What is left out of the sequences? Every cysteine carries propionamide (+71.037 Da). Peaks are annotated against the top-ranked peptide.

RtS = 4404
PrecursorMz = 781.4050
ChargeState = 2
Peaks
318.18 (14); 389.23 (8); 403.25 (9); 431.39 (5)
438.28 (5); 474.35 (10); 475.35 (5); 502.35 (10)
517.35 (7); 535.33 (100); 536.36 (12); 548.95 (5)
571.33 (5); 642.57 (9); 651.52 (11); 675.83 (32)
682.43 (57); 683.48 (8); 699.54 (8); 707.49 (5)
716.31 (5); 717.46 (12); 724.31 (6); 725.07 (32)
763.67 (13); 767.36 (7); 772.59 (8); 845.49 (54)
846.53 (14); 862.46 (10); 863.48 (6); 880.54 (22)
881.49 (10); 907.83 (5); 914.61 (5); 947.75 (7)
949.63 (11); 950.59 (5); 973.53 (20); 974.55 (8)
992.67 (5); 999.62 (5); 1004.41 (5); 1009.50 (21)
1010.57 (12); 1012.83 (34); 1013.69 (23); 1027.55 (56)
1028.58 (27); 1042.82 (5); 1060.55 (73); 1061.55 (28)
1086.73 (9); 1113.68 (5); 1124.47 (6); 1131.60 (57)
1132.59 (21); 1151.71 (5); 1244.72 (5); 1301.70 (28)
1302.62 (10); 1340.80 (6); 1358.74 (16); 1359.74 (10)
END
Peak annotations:
- 318.18: b3
- 403.25: a4
- 431.39: b4
- 438.28: y4
- 474.35: a5
- 502.35: b5
- 517.35: y5-18
- 535.33: y5
- 536.36: y5+i
- 571.33: b6-18
- 642.57: y12-18^2
- 651.52: y12^2
- 682.43: y6
- 683.48: y6+i
- 699.54: b7-18
- 717.46: b7
- 725.07: y13^2
- 772.59: precursor-18^2
- 845.49: y7
- 846.53: y7+i
- 862.46: b8-18
- 880.54: b8
- 881.49: b8+i
- 973.53: y8
- 974.55: y8+i
- 999.62: a9
- 1009.50: b9-18
- 1027.55: b9
- 1028.58: b9+i
- 1060.55: y9
- 1061.55: y9+i
- 1113.68: y10-18
- 1131.60: y10
- 1132.59: y10+i
- 1244.72: y11
- 1301.70: y12
- 1302.62: y12+i
- 1340.80: b12-18
- 1358.74: b12
- 1359.74: b12+i
Peptide: IFGLASQYFPSFGK
Confidence in the match: 0.99
Formula: C77H108N16O19; Theoretical neutral mass: 1560.7977 Da; Error: -1.4 ppm; Intensity explained: 79%; Cleavages seen: 11 of 13; Residues the ladder does not order: S11-F12, G13-K14

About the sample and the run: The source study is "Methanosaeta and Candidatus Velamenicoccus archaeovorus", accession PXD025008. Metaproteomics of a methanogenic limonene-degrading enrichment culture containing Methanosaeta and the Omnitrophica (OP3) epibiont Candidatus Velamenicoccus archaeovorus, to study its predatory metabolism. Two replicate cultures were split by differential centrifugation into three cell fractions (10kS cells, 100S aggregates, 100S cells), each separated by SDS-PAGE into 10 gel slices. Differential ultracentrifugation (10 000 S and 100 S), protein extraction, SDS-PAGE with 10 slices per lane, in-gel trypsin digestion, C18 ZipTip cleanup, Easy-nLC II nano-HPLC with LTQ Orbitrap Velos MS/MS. The sample: run type: fraction series; organism: Methanosaeta and Candidatus Velamenicoccus archaeovorus (enrichment culture); material: cells; medium: methanogenic medium with limonene as carbon source; extract: 10 000 S pellet (10kS cells); fraction: gel slice 04. Proteins were cut into peptides with trypsin. These are CID spectra acquired on LTQ Orbitrap Velos. Fragment m/z values are accurate only to about 0.5.